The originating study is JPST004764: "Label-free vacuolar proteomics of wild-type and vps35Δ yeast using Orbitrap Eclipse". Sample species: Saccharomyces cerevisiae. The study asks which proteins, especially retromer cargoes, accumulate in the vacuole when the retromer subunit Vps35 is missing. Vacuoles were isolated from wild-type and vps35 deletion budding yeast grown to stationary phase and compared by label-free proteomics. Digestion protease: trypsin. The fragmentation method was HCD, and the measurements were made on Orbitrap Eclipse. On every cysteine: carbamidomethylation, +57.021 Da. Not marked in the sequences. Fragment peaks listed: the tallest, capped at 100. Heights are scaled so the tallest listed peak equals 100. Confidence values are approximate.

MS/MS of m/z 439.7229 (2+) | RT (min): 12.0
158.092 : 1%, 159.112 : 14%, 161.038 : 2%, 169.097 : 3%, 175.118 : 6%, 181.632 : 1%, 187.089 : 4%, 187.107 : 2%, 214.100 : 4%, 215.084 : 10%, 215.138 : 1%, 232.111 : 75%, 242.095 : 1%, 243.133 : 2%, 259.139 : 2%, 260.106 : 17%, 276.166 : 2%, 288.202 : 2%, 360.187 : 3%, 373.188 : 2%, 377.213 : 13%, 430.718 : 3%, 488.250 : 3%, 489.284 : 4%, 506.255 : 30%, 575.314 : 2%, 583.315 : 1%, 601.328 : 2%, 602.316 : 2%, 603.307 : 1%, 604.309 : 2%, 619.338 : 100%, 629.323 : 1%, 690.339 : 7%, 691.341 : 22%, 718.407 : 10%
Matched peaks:
175.12 → y1
276.17 → y2
377.21 → y3
506.26 → y4
619.34 → y5
718.41 → y6
260.11 → b2
373.19 → b3
158.09 → y1-17
259.14 → y2-17
360.19 → y3-17
488.25 → y4-18
601.33 → y5-18
602.32 → y5-17
242.10 → b2-18
232.11 → a2
430.72 → prec-18(2+)
215.14 → internal IE-28
243.13 → internal IE
Best match: CVIETTR
Match confidence: near certain
Theoretical neutral mass: 877.4328 Da; Precursor error: -1.7 ppm; Intensity explained: 77%